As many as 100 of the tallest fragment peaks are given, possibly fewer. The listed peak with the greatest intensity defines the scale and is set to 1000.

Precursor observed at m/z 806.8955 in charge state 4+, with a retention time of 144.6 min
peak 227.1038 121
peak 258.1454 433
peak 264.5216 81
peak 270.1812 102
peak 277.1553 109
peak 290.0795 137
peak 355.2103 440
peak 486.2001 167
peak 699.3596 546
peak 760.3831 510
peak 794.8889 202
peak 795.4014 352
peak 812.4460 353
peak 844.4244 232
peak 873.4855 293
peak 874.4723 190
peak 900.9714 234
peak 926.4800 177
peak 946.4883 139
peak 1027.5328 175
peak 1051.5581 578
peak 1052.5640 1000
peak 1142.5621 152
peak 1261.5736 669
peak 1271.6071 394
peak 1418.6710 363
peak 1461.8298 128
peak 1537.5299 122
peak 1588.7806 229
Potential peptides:
1. SAVMALQEAC(cam)EAYLVGLFEDTNLC(cam)AIHAK - fairly high, 90%
Molecular formula: C140H222N36O45S3; Precursor mass error: +5.5 ppm; Share of listed intensity explained: 50%; Cleavages seen: 12 of 28; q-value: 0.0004
Assignments: y3 +HAK at 355.2103, y6 +C(cam)AI at 699.3596, y7 +L at 812.4460, y8 +N at 926.4800, y9 +T at 1027.5328, y10 +D at 1142.5621, y11 +E at 1271.6071, y12 +F at 1418.6710, y14 +GL at 1588.7806, y14^2 at 794.8889, y15^2 +V at 844.4244, y16^2 +L at 900.9714, b3 +SAV at 258.1454, LVG internal at 270.1812, YL internal at 277.1553, C(cam)E internal at 290.0795

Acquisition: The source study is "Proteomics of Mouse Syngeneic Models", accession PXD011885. The sample analysed here came from Mus musculus. Lysis in 100 mM sodium carbonate; 20,000 g pellet as membrane fraction solubilised in RIPA; FASP digestion with trypsin/LysC; nano-LC C18 EASY-Spray column on Q Exactive, label-free (LFQ). Sample details: strain: 4T1; tumor type: breast cancer; extract: membrane-enriched fraction. Protein cleavage by trypsin. Precursors were fragmented using HCD; instrument: Q Exactive.